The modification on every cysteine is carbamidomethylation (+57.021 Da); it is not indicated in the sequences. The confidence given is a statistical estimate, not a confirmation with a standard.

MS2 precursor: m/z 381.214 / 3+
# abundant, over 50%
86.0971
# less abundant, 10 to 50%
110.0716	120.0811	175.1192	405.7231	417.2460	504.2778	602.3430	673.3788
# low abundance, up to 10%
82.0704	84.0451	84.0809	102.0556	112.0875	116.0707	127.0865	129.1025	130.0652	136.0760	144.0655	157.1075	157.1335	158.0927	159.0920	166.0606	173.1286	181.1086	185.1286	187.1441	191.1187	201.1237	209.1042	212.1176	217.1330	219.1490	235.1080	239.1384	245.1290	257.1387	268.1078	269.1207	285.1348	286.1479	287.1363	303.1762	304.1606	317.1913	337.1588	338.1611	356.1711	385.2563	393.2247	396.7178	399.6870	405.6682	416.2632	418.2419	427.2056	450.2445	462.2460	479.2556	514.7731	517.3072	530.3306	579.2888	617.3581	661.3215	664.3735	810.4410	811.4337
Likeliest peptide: IAFHAWLQR
Posterior probability: 99%
PTMs: none | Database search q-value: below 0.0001 | Protein match: 4-alpha-glucanotransferase (malQ, Q0RPM8) | Organism: Frankia alni | Observed mass: 1140.620 Da | Order not shown by the fragments: none
Peak assignments: 84.0451 immonium Q-NH3 | 86.0971 immonium L/I | 110.0716 immonium H | 112.0875 immonium R-NH3 | 120.0811 immonium F | 157.1075 y1-H2O | 157.1335 a2 | 158.0927 y1-NH3 | 159.0920 immonium W | 175.1192 y1 | 181.1086 internal HA-CO | 185.1286 b2 | 209.1042 internal HA | 257.1387 internal FH-CO | 285.1348 internal FH | 286.1479 y2-NH3 | 303.1762 y2 | 356.1711 internal AFH | 405.7231 y6 2+ | 416.2632 y3 | 479.2556 y7 2+ | 514.7731 y8 2+ | 602.3430 y4 | 673.3788 y5 | 810.4410 y6

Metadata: Species of origin: Frankia alni ACN14a. Experimental condition: strain: ACN14a. Cleavage enzyme: trypsin. MS/MS acquired on Q Exactive.